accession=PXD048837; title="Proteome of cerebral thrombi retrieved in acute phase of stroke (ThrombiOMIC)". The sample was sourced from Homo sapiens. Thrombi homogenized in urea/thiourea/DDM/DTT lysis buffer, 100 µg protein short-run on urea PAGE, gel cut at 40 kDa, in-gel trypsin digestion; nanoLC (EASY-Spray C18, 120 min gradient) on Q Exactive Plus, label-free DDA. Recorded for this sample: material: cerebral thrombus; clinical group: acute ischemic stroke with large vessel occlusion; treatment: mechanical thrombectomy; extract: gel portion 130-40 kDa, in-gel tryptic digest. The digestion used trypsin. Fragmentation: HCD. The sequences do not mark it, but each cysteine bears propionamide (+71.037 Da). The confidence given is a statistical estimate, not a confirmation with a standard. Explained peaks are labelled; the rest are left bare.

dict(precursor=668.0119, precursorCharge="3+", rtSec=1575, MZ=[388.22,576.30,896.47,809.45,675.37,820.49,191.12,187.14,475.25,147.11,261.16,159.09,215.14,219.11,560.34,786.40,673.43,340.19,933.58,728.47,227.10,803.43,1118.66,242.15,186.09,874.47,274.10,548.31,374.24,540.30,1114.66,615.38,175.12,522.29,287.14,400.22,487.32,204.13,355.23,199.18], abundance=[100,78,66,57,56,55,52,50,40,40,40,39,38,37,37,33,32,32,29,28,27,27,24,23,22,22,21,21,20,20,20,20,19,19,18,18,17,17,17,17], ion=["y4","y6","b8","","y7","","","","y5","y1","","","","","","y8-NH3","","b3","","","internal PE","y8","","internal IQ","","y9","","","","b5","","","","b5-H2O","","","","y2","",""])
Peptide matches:
1) IPEISIQDMTAQVTSPSGK (firm)
Modified residues: none
Monoisotopic mass: 2001.0089 Da
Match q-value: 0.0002
Protein match: Filamin-A (FLNA, P21333)
Taxon: Homo sapiens
Order not shown by the fragments: I1-E3, I4-S5, I6-D8, M9-T10, P16-S17
Likely also present: LTGQLFLGGSIVK/2 at m/z 666.90, with b2 at 215.14 | b4 at 400.22 | y6 at 560.34 | y7 at 673.43 | y8 at 820.49 | y9 at 933.58 | y11 at 1118.66